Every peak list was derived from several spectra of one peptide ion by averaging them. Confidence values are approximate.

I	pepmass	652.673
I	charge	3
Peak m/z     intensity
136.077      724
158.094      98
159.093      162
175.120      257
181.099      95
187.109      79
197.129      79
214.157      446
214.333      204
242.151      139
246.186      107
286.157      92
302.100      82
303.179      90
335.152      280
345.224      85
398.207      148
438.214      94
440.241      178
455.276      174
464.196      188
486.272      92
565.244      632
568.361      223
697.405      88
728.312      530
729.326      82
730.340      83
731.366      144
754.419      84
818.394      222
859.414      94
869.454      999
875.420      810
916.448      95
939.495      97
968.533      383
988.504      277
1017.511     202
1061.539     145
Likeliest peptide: [+57.0215]-RVAALEGDVLGSYQHGAR - almost certain, 99%
Elemental formula: C83H134N28O27
Matched intensity: 57%
Cleavages seen: 12 of 17
From protein: Elongation factor Ts (tsf, P0A6P1)
Protein positions: 134-151
Order not shown by the fragments: R1-A4, Y13-Q14, G16-A17
Matched peaks: 175.120 (y1), 303.179 (y3), 440.241 (y4), 731.366 (y6), 818.394 (y7), 875.420 (y8), 438.214 (y8++), 988.504 (y9), 455.276 (b4), 568.361 (b5), 697.405 (b6), 754.419 (b7), 869.454 (b8), 968.533 (b9), 158.094 (y1-NH3), 286.157 (y3-NH3), 242.151 (int. VAA), 302.100 (int. EGD), 136.077 (Y immonium)

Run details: Sample from Escherichia coli. The experiment used HCD for fragmentation.